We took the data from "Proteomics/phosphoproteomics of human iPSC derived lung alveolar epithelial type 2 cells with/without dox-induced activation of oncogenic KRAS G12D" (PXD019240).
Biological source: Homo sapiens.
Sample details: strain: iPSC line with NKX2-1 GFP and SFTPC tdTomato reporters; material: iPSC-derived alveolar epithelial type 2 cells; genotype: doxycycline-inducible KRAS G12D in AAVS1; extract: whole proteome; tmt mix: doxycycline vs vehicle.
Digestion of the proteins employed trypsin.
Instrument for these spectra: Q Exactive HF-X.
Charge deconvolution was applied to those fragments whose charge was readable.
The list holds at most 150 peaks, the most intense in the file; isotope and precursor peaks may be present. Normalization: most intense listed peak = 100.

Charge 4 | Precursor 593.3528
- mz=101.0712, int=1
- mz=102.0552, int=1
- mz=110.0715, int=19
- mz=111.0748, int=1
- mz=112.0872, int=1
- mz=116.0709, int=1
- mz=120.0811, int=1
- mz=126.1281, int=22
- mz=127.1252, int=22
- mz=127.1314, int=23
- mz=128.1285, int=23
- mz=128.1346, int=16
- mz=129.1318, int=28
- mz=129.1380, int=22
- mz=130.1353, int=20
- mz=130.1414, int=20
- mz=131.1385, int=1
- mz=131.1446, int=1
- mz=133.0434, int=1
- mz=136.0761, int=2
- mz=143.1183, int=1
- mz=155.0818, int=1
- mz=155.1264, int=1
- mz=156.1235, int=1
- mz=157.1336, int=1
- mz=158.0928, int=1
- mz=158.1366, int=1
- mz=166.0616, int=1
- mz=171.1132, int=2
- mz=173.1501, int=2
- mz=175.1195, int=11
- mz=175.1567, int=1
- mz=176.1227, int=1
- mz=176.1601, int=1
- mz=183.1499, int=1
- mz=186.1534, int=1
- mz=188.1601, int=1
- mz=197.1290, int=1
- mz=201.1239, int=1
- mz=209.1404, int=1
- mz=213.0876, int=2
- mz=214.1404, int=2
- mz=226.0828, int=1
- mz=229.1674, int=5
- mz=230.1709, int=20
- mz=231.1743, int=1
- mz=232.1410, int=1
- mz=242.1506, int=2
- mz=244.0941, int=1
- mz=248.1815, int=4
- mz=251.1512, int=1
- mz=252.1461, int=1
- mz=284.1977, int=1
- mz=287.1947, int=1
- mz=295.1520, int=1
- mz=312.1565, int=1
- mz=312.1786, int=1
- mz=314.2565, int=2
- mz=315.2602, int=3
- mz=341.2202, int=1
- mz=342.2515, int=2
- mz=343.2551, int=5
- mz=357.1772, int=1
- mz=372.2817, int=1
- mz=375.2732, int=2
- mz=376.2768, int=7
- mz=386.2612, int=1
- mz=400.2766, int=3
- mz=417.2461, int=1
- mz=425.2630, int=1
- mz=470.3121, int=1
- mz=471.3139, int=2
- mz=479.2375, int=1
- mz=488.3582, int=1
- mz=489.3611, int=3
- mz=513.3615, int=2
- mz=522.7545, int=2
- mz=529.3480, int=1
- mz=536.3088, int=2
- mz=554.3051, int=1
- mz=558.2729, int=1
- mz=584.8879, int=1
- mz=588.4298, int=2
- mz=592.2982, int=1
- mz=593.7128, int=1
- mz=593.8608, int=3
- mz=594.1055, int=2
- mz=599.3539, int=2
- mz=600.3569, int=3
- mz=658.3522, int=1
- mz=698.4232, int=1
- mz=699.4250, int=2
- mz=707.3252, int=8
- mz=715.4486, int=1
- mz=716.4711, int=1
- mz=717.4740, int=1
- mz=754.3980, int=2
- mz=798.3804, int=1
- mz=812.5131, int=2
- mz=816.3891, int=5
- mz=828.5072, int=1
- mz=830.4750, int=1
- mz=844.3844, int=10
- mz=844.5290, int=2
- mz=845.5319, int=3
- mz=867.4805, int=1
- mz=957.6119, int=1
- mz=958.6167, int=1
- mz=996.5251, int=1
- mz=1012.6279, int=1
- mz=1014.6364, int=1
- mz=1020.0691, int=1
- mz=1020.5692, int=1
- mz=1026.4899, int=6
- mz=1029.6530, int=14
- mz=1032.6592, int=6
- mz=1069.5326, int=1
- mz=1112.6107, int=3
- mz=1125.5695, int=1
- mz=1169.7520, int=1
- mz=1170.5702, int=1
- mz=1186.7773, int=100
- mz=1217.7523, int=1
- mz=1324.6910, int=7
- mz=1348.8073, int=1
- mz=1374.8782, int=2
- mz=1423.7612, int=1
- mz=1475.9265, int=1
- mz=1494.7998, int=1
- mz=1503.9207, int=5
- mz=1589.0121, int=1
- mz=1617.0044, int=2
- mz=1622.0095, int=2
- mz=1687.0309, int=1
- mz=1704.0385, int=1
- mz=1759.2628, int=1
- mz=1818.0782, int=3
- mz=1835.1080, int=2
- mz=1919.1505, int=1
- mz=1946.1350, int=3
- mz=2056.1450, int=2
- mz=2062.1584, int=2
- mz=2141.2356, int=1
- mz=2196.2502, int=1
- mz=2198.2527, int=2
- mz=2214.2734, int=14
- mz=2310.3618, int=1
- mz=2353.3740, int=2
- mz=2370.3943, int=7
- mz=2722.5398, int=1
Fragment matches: 175.1195 = y1 +R; 312.1786 = y2 +H; 425.2630 = y3 +L; 754.3980 = y6 +SNQ; 867.4805 = y7 +L; 996.5251 = y8 +E; 1125.5695 = y9 +E; 1374.8782 = b6; 1503.9207 = b7 +E; 1617.0044 = b8 +L; 1704.0385 = b9 +S; 1818.0782 = b10 +N; 1946.1350 = b11 +Q; 158.0928 = y1-17; 295.1520 = y2-17; 1475.9265 = a7; 1589.0121 = a8; 2370.3943 = p; 101.0712 = immonium Q; 102.0552 = immonium E; 110.0715 = immonium H; 112.0872 = immonium R-17; 230.1709 = whole tag; 126.1281 = reporter ion; 127.1252 = reporter ion; 127.1314 = reporter ion; 128.1285 = reporter ion; 128.1346 = reporter ion; 129.1318 = reporter ion; 129.1380 = reporter ion; 130.1353 = reporter ion; 130.1414 = reporter ion; 131.1385 = reporter ion; 131.1446 = reporter ion; 111.0748 = immonium H M+1; 176.1227 = y1 M+1; 231.1743 = whole tag M+1
First choice: (+229.16)-MK(+229.16)GK(+229.16)LEELSNQLHR (prob. 0.90)
Modified residues: a TMT 6/10/11-plex tag on the N-terminus, a TMT 6/10/11-plex tag on K2 and a TMT 6/10/11-plex tag on K4; Precursor error: -0.0 ppm; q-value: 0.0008; Protein's organism: Homo sapiens; Precursor neutral mass: 2369.382 Da